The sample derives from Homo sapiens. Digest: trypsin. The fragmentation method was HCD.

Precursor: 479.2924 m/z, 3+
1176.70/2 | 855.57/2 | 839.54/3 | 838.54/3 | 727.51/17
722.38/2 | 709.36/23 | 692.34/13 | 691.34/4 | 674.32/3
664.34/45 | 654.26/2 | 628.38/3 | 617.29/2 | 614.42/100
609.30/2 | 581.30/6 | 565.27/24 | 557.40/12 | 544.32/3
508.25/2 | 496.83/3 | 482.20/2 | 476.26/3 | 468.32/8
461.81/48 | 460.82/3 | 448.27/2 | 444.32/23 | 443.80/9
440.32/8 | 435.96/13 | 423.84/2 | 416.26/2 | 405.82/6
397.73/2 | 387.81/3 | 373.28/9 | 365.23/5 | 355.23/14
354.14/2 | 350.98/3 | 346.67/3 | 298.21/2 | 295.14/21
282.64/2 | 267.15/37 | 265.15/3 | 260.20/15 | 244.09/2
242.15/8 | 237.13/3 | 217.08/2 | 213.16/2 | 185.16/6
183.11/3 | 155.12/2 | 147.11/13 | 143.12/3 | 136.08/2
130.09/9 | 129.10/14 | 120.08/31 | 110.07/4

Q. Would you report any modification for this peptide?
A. No, none.

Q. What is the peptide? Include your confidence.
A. KVHTDQIGLALLK
Certainty: 99%

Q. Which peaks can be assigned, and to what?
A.
- immonium H, 110.07
- y1-H2O, 129.10
- y1-NH3, 130.09
- y1, 147.11
- int(TD), 217.08
- int(VH), 237.13
- int(QI), 242.15
- int(DQ), 244.09
- y2, 260.20
- b5-NH3 2+, 282.64
- int(LAL), 298.21
- b6-NH3 2+, 346.67
- int(HTD), 354.14
- int(IGLA), 355.23
- b3, 365.23
- y3, 373.28
- y4, 444.32
- b4-H2O, 448.27
- int(HTDQ), 482.20
- y5, 557.40
- b5, 581.30
- y6, 614.42
- b6-NH3, 692.34
- b6, 709.36
- y7, 727.51
- y8-NH3, 838.54
- y8, 855.57

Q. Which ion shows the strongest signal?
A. The peak at m/z 614.42 is the ion y6, which here means the last 6 residues (GLALLK), charge 1+.